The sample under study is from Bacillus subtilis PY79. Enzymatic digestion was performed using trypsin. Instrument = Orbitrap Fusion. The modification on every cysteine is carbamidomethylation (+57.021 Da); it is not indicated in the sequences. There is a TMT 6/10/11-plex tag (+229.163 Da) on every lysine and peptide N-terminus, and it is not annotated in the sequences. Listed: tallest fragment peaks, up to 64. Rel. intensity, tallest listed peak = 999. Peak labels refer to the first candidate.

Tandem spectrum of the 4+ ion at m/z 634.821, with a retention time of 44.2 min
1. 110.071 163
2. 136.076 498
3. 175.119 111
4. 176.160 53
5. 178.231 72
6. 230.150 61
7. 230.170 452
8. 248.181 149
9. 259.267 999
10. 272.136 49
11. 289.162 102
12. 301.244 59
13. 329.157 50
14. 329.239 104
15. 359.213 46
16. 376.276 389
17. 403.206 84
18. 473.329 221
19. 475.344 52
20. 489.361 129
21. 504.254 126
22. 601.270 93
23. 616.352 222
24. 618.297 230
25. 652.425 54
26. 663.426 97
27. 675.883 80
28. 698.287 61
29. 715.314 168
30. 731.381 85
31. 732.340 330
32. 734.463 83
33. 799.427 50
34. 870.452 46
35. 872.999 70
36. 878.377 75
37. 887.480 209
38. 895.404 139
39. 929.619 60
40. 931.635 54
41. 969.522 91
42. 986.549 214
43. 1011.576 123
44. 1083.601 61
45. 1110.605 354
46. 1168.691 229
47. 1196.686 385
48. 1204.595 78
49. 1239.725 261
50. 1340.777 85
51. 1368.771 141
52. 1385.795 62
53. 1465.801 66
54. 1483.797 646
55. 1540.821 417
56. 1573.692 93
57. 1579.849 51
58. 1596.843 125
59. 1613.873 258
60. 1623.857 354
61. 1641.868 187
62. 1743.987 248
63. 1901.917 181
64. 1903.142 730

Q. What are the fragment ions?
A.
175.119	y1
289.162	y2
403.206	y3
504.254	y4
618.297	y5
732.340	y6
895.404	y7
329.239	b1
616.352	b4
731.381	b5
887.480	b6
986.549	b7
1083.601	b8
1196.686	b9
1368.771	b11
1483.797	b12
1540.821	b13
1641.868	b14
272.136	y2-NH3
601.270	y5-NH3
715.314	y6-NH3
878.377	y7-NH3
870.452	b6-NH3
969.522	b7-NH3
675.883	b11-H2O²⁺
1465.801	b12-H2O
1623.857	b14-H2O
301.244	a1
473.329	a3
1168.691	a9
1340.777	a11
1613.873	a14
136.076	immonium Y
230.170	cleaved tag

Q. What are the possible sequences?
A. {"VTADDRVPLATDGTYNNTNNR": "high, 99%"}

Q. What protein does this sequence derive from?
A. Sporulation cortex protein CoxA (coxA, P94446), residues 84 to 104.

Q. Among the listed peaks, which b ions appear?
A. b1, b4, b5, b6, b7, b8, b9, b11, b12, b13 and b14.

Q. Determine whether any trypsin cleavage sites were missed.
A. Yes, 1; the enzyme did not cut after R6.